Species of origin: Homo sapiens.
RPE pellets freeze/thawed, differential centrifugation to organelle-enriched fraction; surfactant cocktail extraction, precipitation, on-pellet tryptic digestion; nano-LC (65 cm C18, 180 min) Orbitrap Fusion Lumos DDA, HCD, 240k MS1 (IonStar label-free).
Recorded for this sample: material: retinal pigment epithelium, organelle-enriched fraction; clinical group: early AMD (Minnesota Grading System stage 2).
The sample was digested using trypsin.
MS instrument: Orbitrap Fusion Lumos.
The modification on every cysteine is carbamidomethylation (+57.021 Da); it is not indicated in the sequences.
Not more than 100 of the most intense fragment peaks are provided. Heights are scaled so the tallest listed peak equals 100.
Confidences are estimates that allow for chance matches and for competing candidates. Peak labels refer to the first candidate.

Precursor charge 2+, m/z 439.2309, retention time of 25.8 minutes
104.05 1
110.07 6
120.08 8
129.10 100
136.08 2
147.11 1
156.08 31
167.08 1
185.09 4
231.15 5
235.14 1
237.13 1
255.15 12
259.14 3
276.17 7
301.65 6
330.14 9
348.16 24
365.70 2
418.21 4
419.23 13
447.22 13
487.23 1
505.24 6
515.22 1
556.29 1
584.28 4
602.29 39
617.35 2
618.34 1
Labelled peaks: 156.08: y1, 255.15: y2, 418.21: y3, 505.24: y4, 602.29: y5, 301.65: y5²⁺, 365.70: y6²⁺, 276.17: b2, 237.13: y2-H2O, 487.23: y4-H2O, 584.28: y5-H2O, 259.14: b2-NH3, 167.08: int PS-H2O, 185.09: int PS, 330.14: int PSY-H2O, 348.16: int PSY, 447.22: int PSYV, 110.07: immonium H, 120.08: immonium F, 136.08: immonium Y
Proposed sequence: FKPSYVH (prob. 0.99)
Modified residues: none
Formula: C43H60N10O10
Error: -2.4 ppm
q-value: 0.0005
From protein: Retinoid isomerohydrolase (RPE65, Q16518)
Termini: one end was not made by the enzyme